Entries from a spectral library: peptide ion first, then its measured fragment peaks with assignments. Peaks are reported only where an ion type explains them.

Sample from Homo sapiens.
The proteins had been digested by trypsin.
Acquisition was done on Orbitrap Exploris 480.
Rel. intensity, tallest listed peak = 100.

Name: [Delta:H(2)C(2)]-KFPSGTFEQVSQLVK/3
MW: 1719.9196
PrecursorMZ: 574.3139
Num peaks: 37
120.081 100 imm F
127.123 5 a1+
147.111 21 y1+
155.117 18 b1+
187.108 2 internal-VS
216.098 18 internal-SQ
246.182 15 y2+
249.124 6 internal-TF
277.119 8 internal-FE
285.160 2 b2-NH3+
297.156 6 internal-QVS-H2O
302.186 10 b2+
313.669 6 b6-H2O++
315.167 7 internal-QVS
329.182 17 internal-SQL
343.160 4 internal-PSGT
359.265 9 y3+
392.239 7 y7-H2O++
428.251 8 internal-VSQL
460.730 6 b8++
490.230 3 internal-PSGTF
516.246 3 b9-NH3++
543.293 6 b5+
616.345 5 a6+
626.329 28 b6-H2O+
644.341 32 b6+
673.425 37 y6+
763.415 7 a7+
773.401 8 b7-H2O+
784.458 19 y7-NH3+
791.409 23 b7+
801.483 25 y7+
902.437 4 b8-H2O+
912.508 9 y8-H2O+
920.452 16 b8+
930.526 15 y8+
1048.513 15 b9+
Certainty: fairly confident, 90%

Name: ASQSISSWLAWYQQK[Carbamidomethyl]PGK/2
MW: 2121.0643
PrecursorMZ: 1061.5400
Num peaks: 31
147.113 7 y1+
198.087 14 internal-SQ-H2O
201.124 8 internal-SI
216.100 17 internal-SQ
258.123 13 internal-AW
269.125 12 b3-H2O+
287.136 14 b3+
292.130 9 internal-YQ
301.185 82 y3+
314.181 13 internal-QK[Carbamidomethyl]
356.157 62 b4-H2O+
374.166 39 b4+
420.188 11 internal-YQQ
469.241 22 b5-H2O+
474.234 7 internal-ISSW
478.209 8 internal-WYQ
486.297 45 y4+
725.399 13 y6-NH3+
742.411 24 y6+
829.384 16 b8-H2O+
905.485 59 y7+
942.468 11 b9-H2O+
1013.509 9 b10-H2O+
1031.523 8 b10+
1091.564 65 y8+
1145.585 9 y9-NH3+
1162.602 100 y9+
1275.686 57 y10+
1461.767 33 y11+
1548.801 29 y12+
1635.828 71 y13+
Certainty: fairly confident, 90%

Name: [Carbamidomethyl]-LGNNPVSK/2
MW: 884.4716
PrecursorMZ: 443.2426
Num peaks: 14
143.118 100 a1+
147.114 8 y1+
171.113 8 b1+
216.134 3 y2-H2O+
228.133 4 b2+
234.145 12 y2+
286.114 2 internal-GNN
430.266 19 y4+
456.218 5 b4+
527.282 1 y5-NH3+
544.309 6 y5+
553.277 2 b5+
658.352 11 y6+
715.374 52 y7+
Certainty: fairly confident, 90%